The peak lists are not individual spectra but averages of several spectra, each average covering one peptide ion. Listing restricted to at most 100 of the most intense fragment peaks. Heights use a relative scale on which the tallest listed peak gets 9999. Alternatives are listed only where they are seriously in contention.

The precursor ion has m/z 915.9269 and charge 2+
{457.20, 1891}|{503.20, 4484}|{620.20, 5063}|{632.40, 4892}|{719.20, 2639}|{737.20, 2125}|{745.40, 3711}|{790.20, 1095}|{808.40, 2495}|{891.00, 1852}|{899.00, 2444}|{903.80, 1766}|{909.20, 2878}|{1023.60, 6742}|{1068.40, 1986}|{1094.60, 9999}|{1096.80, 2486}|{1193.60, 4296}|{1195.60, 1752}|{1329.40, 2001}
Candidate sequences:
- EMVDYVADYIENIEK: 0.90
PTMs: none; Intensity explained: 77%; Bonds covered: 6 of 14
Labelled peaks: y9 1094.60, y8 1023.60, b5-H2O 620.20, y5 632.40, y4 503.20, y10 1193.60, y6 745.40, b6-H2O 719.20, b7 808.40, b6 737.20, b9-H2O 1068.40, b4-H2O 457.20, b7-H2O 790.20

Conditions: Derived from Danio rerio. Fragmentation = CID. Low-resolution MS/MS; allow 0.5 m/z on fragment masses.